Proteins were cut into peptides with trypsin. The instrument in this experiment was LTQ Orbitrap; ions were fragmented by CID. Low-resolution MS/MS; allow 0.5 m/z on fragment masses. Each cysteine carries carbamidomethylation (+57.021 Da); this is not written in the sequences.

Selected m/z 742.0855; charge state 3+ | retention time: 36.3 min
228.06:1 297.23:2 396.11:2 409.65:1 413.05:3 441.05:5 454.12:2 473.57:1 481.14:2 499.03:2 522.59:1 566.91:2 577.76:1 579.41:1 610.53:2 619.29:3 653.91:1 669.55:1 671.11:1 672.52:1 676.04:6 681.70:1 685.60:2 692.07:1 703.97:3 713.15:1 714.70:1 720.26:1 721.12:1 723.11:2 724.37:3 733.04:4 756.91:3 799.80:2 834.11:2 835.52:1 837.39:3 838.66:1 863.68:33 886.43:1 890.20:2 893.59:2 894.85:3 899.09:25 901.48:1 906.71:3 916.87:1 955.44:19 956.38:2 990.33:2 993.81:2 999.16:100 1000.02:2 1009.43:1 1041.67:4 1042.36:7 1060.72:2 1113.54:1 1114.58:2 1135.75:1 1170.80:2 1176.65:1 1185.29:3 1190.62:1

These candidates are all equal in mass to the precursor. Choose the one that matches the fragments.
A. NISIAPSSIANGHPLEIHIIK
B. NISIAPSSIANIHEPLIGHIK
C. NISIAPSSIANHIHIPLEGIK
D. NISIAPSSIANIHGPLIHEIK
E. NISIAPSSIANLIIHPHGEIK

Option B. Counting the matched b and y ions gives 7 for A, 13 for B, 10 for C, 10 for D and 10 for E.

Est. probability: 99%
Ions assigned: 454.12 y4+, 499.03 b5+, 724.37 b14++, 863.68 y16++, 899.09 y17++, 955.44 y18++, 999.16 y19++